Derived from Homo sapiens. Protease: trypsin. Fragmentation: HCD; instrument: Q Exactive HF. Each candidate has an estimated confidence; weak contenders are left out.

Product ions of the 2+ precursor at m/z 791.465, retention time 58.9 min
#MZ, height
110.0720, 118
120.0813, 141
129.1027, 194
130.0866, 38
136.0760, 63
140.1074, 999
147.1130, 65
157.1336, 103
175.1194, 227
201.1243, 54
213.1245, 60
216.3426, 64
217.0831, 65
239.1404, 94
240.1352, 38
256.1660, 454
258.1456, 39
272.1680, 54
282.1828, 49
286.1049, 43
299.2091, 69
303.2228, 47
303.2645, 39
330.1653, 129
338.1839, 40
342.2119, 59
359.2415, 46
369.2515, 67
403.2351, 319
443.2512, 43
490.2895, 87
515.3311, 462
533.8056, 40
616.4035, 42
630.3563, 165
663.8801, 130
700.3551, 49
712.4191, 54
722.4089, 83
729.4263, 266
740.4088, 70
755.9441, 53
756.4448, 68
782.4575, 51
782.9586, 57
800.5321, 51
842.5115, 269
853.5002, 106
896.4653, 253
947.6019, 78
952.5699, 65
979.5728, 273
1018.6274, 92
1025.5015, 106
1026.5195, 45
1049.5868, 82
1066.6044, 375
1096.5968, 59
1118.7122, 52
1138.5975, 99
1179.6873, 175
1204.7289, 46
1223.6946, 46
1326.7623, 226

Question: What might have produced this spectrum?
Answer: AK(prop)FLSHLVDGVK(prop)R
Confidence in the match: 90%

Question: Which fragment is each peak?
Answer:
175.1194,y1
359.2415,y2
515.3311,y4
630.3563,y5
729.4263,y6
842.5115,y7
979.5728,y8
490.2895,y8 2+
1066.6044,y9
533.8056,y9 2+
1179.6873,y10
1326.7623,y11
663.8801,y11 2+
755.9441,y12 2+
256.1660,b2
403.2351,b3
740.4088,b6
853.5002,b7
952.5699,b8
342.2119,y2-NH3
239.1404,b2-NH3
1049.5868,b9-H2O
712.4191,a6
782.4575,parent-H2O 2+
201.1243,internal LS
338.1839,internal LSH
110.0720,immonium H
120.0813,immonium F
756.4448,y12 2+ 13C
782.9586,parent-H2O 2+ 13C

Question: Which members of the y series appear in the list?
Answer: y1, y2, y4, y5, y6, y7, y8, y9, y10, y11 and y12.

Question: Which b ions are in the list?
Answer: b2, b3, b6, b7 and b8.